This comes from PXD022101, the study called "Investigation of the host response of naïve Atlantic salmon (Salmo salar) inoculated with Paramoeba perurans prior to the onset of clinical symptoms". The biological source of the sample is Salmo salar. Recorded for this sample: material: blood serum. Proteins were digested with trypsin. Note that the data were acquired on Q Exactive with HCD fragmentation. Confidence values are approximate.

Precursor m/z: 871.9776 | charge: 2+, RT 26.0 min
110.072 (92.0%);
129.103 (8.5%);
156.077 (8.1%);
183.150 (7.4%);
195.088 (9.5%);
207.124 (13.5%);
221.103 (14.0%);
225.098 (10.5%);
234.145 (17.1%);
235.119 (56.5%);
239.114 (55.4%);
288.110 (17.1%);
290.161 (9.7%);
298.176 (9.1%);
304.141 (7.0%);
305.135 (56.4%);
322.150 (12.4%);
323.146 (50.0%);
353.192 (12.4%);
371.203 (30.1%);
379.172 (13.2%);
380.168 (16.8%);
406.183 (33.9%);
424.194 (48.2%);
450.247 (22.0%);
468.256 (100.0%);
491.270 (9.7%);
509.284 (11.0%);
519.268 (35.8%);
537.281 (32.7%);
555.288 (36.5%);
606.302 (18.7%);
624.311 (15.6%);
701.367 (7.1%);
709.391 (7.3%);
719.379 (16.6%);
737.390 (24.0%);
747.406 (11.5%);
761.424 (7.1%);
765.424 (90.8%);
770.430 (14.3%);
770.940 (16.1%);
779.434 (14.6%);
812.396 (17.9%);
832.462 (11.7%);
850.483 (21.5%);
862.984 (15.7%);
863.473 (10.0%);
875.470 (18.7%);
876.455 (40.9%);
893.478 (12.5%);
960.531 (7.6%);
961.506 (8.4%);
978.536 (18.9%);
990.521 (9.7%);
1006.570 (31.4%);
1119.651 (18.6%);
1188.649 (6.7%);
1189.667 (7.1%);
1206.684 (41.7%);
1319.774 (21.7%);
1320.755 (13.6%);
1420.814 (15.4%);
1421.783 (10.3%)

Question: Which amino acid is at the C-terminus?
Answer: Lysine, written K.

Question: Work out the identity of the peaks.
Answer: imm(H) at 110.07; y1-H2O at 129.10; internal-PH-CO at 207.12; internal-HT-H2O at 221.10; internal-HS at 225.10; y2 at 234.15; internal-PH at 235.12; internal-HT at 239.11; internal-PIS at 298.18; internal-SPH-H2O at 304.14; b3-H2O at 305.14; internal-SPH at 322.15; b3 at 323.15; y3-H2O at 353.19; y3 at 371.20; b4-H2O at 406.18; b4 at 424.19; y4-H2O at 450.25; y4 at 468.26; a5 at 509.28; b5-H2O at 519.27; b5 at 537.28; y5 at 555.29; b6-H2O at 606.30; b6 at 624.31; b7-H2O at 719.38; b7 at 737.39; y7 at 765.42; y14-H2O^2 at 770.43; y14^2 at 779.43; b8-H2O at 832.46; b8 at 850.48; precursor-H2O^2 at 862.98; precursor-NH3^2 at 863.47; y8-H2O at 875.47; y8-NH3 at 876.46; y8 at 893.48; b9-H2O at 960.53; b9-NH3 at 961.51; b9 at 978.54; y9 at 1006.57; y10 at 1119.65; y11-NH3 at 1189.67; y11 at 1206.68; y12 at 1319.77; y13 at 1420.81

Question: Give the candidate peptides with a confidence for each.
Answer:
1. GQHTLSLIQPISPHSK	0.99